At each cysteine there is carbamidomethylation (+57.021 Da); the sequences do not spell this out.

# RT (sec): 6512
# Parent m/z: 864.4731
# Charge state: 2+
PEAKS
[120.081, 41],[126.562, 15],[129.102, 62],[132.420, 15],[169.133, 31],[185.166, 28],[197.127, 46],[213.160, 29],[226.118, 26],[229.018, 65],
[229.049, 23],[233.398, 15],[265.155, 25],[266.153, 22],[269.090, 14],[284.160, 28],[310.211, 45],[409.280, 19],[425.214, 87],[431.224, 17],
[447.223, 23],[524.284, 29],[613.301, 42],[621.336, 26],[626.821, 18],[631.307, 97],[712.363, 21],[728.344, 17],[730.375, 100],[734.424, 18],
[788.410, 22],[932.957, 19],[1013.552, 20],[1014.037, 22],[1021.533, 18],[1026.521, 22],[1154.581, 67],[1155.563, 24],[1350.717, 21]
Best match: PSVFAEVPQAQPVLVF (confident, 99%)
Formula: C83H126N18O22 | Backbone bonds with an ion: 7 of 15 | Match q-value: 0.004 | Protein match: Aspartate aminotransferase, cytoplasmic (GOT1, P17174) | Organism: Homo sapiens | Specificity: one end was not made by the enzyme | Residues the ladder does not order: P1-V3, A5-E6, P8-A10, P12-L14, V15-F16
Peak identities:
ion	m/z
Imm-F	120.081
y2	265.155
b3	284.160
internal-PVL	310.211
internal-PVLV	409.280
internal-PQAQ	425.214
b4	431.224
internal-VFAE	447.223
b6-H2O	613.301
internal-PQAQPV	621.336
b6	631.307
b7-H2O	712.363
b7	730.375
b10	1026.521
b11	1154.581

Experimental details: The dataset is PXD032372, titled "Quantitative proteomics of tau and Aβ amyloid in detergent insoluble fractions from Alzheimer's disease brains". The sample is from Homo sapiens. The sample: material: frontal cortex; clinical group: Alzheimer's disease. The enzyme used for digestion was Lys-N. Instrument: Orbitrap Eclipse (fragmentation by HCD).